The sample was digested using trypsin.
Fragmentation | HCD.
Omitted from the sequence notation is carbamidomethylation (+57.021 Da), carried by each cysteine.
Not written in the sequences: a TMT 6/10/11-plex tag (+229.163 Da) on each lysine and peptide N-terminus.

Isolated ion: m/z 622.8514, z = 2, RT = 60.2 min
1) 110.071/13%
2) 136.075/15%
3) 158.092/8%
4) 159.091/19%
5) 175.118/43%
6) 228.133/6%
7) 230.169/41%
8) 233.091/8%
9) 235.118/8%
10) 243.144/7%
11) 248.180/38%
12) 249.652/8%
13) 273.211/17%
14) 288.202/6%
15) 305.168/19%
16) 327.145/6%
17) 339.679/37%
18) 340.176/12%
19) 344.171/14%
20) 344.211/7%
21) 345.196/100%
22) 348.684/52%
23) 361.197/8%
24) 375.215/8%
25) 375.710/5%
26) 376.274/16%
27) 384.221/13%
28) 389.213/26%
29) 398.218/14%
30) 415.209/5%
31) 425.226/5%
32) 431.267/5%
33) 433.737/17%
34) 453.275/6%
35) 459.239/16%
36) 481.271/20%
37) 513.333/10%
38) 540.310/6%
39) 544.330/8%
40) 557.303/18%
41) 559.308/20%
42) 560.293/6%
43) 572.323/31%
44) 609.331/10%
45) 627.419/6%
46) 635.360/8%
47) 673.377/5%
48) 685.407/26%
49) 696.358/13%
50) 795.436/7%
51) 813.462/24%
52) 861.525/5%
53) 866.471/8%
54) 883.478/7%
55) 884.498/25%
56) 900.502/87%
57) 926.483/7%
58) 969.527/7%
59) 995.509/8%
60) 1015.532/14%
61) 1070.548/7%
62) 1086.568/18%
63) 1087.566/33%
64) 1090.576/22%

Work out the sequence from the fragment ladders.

With a charge of 2+, the precursor at m/z 622.8514 amounts to 1243.688 Da as a neutral molecule.

y series, read from the C-terminus, beginning at water plus a proton (19.018):
y1 175.118: +156.100 = R
y2 361.197: +186.079 = W
y4 560.293: +199.096 = possibly A + Q (order not shown)
y5 673.377: +113.084 = L/I
y7 900.502: +227.125 = possibly A + R, or L/I + N, or Q + V (order not shown)
The gap from the last y ion to the whole peptide (MH+) is 344.19, which corresponds to perhaps D, after taking off the terminal +229.16

b ions read from the N-terminal end; the starting point is a proton (1.007):
b1 345.196: +344.189 = perhaps D, after taking off the terminal +229.16
b2 459.239: +114.043 = N
b3 572.323: +113.084 = L/I
b4 685.407: +113.084 = L/I
b5 813.462: +128.055 = Q
b6 884.498: +71.036 = A
Last b ion to whole peptide (MH+, less water): 342.19 = possibly R + W (order not shown)

Together the steps give [344.189]NLLQAWR, with each open stretch written as its mass. L stands for leucine or isoleucine, which have the same mass.

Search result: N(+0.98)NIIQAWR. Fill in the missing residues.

(+229.16)-N(+0.98) accounts for the 344.189 gap (calc. 344.190).
Whole peptide: calculated 1243.688 Da, measured 1243.688.

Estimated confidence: 0.99
Peaks accounted for:
345.196  b1
900.502  y7
175.118  y1
230.169  tag ion
572.323  b3
685.407  b4
884.498  b6
813.462  b5
159.091  W immonium
459.239  b2
344.171  y2-17
158.092  y1-17
544.330  a3
361.197  y2
883.478  y7-17
560.293  y4
415.209  y3-17
673.377  y5